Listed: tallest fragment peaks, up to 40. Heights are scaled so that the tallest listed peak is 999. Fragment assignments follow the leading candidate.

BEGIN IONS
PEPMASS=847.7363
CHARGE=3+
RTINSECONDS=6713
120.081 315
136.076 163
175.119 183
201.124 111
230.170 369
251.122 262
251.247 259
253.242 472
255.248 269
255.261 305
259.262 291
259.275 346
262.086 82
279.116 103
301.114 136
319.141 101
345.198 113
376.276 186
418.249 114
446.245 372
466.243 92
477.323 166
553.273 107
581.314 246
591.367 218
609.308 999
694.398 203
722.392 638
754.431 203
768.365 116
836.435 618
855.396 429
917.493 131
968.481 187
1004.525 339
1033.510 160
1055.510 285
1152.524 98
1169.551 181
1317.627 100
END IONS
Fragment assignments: 120.081 (immonium F) | 136.076 (immonium Y) | 175.119 (y1) | 201.124 (internal-SL) | 230.170 (tag ion) | 262.086 (internal-NM(+15.99)) | 345.198 (b1) | 418.249 (a2) | 446.245 (b2) | 466.243 (y3) | 553.273 (y4) | 581.314 (a3) | 609.308 (b3) | 694.398 (a4) | 722.392 (b4) | 768.365 (y6) | 836.435 (b5) | 855.396 (y7) | 968.481 (y8) | 1033.510 (b8-CH4SO) | 1055.510 (y9) | 1152.524 (y10-NH3) | 1169.551 (y10)
Proposed peptides:
  (+229.16)-DTYINM(+15.99)GGQFNSLSTNSYQR: 0.99
PTMs: a TMT 6/10/11-plex tag on the N-terminus and oxidation on M6
Monoisotopic mass: 2540.1805 Da
Precursor error: +2.6 ppm
Matched intensity: 61%
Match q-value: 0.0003
From protein: VWFD domain-containing protein (MGAL_10B092382A, A0A8B6HNF8)
Order not shown by the fragments: M6-F10, T15-N16, Y18-Q19

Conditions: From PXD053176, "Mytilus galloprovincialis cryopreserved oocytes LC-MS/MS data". This one is from Mytilus galloprovincialis. Conditions of this sample: material: oocytes; multiplexed conditions: seawater control, DMSO 1.5 M, ethylene glycol 1.5 M, each cryoprotectant with flash freezing or monitored slow freezing; fraction: 4. Proteins were digested with trypsin. Note that the instrument was LTQ Orbitrap Elite.